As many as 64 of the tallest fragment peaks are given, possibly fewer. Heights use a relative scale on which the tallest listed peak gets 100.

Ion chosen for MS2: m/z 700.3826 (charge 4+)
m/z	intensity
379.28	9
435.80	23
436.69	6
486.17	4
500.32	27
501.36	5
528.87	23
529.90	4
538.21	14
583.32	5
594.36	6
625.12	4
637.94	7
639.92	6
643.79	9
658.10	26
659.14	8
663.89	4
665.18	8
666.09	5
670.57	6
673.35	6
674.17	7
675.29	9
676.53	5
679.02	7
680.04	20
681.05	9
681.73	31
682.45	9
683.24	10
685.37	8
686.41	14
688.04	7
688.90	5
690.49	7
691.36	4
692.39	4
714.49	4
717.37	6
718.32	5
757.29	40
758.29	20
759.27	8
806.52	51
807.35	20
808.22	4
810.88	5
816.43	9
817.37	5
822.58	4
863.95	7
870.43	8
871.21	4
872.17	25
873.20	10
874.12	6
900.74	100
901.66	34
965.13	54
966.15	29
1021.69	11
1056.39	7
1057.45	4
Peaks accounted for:
- 683.24: y6
- 806.52: y15++
- 538.21: y15+++
- 872.17: y16++
- 900.74: y17++
- 965.13: y18++
- 643.79: y18+++
- 1021.69: y19++
- 681.73: y19+++
- 658.10: b5
- 757.29: b6
- 379.28: b6++
- 870.43: b7
- 435.80: b7++
- 500.32: b8++
- 1056.39: b9
- 528.87: b9++
- 659.14: b5 isotope
- 758.29: b6 isotope
- 1057.45: b9 isotope
Peptide candidates: {"SRDIE[Carbamidomethyl]VLEGMPLFAELSGNLVPVKK": "doubtful, 15%", "[Carbamidomethyl]-SRDIEVLEGMPLFAELSGNLVPVKK": "doubtful, 15%"}
These differ only in where the modification sits.

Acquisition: Digestion: trypsin. Fragment ions were generated by CID. Fragment tolerance: 0.5 m/z.